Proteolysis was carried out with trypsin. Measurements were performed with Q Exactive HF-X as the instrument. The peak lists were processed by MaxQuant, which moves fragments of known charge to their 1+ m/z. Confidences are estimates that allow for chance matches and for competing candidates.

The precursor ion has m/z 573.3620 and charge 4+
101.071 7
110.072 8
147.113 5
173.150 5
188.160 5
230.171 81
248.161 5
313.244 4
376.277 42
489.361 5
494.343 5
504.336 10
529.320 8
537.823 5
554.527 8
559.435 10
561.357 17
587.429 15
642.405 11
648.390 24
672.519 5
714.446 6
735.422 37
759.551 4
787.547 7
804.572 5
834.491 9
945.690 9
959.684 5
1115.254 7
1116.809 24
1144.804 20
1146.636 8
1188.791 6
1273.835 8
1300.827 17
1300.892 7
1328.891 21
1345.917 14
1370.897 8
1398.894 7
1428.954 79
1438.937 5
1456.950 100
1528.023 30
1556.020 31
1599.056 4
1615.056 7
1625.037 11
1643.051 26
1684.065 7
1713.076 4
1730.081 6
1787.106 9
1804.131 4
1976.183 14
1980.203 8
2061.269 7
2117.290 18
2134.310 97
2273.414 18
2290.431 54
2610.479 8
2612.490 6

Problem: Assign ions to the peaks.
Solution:
m/z 376.277: y1 +K[+229.1629]
m/z 504.336: y2 +Q
m/z 561.357: y3 +G
m/z 648.390: y4 +S
m/z 735.422: y5 +S
m/z 834.491: y6 +V
m/z 1146.636: y9 +PSQ
m/z 587.429: b1 +[+229.1629]-K[+229.1629]
m/z 787.547: b3 +LS
m/z 1144.804: b4 +K[+229.1629]
m/z 1328.891: b6 +PS
m/z 1456.950: b7 +Q
m/z 1556.020: b8 +V
m/z 1643.051: b9 +S
m/z 1730.081: b10 +S
m/z 1787.106: b11 +G
m/z 1438.937: b7-H2O
m/z 1625.037: b9-H2O
m/z 559.435: a1
m/z 672.519: a2
m/z 759.551: a3
m/z 1116.809: a4
m/z 1300.892: a6
m/z 1428.954: a7
m/z 1528.023: a8
m/z 1615.056: a9
m/z 2290.431: parent
m/z 101.071: Q immonium
m/z 230.171: cleaved tag

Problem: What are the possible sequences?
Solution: [+229.1629]-K[+229.1629]LSK[+229.1629]PSQVSSGQK[+229.1629] [99%]

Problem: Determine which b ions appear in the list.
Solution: b1, b3, b4, b6, b7, b8, b9, b10 and b11.

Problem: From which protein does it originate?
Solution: Ribosome biogenesis protein BMS1 homolog (BMS1, Q14692), residues 616 to 628.

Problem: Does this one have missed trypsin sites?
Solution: Uncut after K1; total 1.

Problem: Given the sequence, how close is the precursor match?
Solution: The m/z should be 573.3621 in theory, so the error is -0.1 ppm.